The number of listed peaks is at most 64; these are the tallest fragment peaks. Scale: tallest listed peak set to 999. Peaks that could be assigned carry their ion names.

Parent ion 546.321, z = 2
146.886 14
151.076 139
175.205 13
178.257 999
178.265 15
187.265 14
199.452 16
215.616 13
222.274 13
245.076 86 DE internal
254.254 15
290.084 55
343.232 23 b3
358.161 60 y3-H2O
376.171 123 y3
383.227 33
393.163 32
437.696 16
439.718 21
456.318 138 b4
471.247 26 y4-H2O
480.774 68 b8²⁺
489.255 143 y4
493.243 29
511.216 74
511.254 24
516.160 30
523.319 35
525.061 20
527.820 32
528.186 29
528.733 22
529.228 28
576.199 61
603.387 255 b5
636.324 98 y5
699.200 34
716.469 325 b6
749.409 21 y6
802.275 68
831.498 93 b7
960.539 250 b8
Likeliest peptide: KTILFIDEI (prob. 99%)
Modified residues: none
Elemental formula: C52H86N10O15
Share of listed intensity explained: 47%
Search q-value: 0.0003
From protein: ATPase WRNIP1 (WRNIP1, Q96S55)
Protein positions: 322-330
Neutral mass: 1090.627 Da
Stretches of unproven order: K1-I3

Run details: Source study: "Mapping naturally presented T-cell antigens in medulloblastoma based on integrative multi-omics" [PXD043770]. The sample under study is from Homo sapiens. Sample details: material: brain tumor tissue; clinical group: medulloblastoma; extract: HLA class I immunoprecipitation (W6/32). The samples were not digested with a protease. Instrument: Orbitrap Fusion Lumos; fragmentation: CID.